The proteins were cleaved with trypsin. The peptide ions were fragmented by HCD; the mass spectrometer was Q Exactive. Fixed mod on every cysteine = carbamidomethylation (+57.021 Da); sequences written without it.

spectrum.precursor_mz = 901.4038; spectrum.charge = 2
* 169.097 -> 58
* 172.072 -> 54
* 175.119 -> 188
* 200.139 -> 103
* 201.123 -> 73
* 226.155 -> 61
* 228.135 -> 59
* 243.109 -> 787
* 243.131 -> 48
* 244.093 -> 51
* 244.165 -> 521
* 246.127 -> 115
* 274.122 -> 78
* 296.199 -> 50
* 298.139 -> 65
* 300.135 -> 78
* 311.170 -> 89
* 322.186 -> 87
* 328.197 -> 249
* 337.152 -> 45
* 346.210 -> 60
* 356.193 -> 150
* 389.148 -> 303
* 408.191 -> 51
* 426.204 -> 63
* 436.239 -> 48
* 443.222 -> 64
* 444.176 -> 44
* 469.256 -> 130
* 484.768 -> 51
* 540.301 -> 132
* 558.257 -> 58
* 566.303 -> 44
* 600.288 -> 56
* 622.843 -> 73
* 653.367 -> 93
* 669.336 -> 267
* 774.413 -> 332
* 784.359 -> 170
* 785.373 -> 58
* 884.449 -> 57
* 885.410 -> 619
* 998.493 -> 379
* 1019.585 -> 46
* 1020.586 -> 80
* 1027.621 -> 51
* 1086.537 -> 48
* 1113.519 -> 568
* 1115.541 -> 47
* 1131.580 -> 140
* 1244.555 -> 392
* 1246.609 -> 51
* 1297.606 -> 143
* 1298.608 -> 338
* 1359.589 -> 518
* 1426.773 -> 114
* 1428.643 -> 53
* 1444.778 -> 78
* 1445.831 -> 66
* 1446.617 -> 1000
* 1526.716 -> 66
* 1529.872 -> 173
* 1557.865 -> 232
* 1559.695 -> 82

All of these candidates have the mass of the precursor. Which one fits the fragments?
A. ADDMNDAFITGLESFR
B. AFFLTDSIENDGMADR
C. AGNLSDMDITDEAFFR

Choose C, AGNLSDMDITDEAFFR. A count of matched b and y ions gives 2 for A, 1 for B and 16 for C.

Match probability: 99%
Peaks accounted for:
175.12 y1 +R
322.19 y2 +F
469.26 y3 +F
669.34 y5 +EA
784.36 y6 +D
885.41 y7 +T
998.49 y8 +I
1113.52 y9 +D
1244.56 y10 +M
1359.59 y11 +D
1446.62 y12 +S
1559.70 y13 +L
243.11 b3 +AGN
356.19 b4 +L
443.22 b5 +S
558.26 b6 +D
328.20 a4
172.07 internal-GN
200.14 internal-NL-CO
201.12 internal-LS
228.14 internal-NL
Likely interfering peptide: RFEVLEPPYLLSIPK, 2+, precursor 901.02. Ions: y2 244.17, b6 774.41, y9 1027.62, b9 1131.58, b12 1444.78, b13 1557.87